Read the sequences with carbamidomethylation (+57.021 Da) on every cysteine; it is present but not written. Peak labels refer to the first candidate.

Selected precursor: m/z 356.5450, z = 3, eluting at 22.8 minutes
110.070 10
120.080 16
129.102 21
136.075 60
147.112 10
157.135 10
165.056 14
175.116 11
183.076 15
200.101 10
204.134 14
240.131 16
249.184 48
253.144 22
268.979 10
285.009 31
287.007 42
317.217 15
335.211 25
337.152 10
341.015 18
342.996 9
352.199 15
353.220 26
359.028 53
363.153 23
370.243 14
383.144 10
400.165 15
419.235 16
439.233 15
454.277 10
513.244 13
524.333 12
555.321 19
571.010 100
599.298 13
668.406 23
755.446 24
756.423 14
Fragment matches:
mz,ion
110.070,imm H
129.102,y1-18
147.112,y1
157.135,a2
204.134,y2
317.217,y3
454.277,y4
555.321,y5
668.406,y6
755.446,y7
Sequence: IAQSLTHLGK
How sure: 99%
Lower-ranked matches: n/a
Modified residues: none | Chemical formula: C47H82N14O14 | From protein: 26S proteasome non-ATPase regulatory subunit 2 (Rpn1, Q9VW54) | Location: 775-784 | Residues whose order the peaks leave open: I1-Q3

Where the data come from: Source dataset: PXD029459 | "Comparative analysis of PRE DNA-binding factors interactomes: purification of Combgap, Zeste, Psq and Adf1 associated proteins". Sample from Drosophila melanogaster. Sample details: strain: S2 cells; material: nuclear extract; extract: immunoprecipitation eluate. Cleaved with trypsin. The experiment used Orbitrap Fusion Lumos as its mass spectrometer.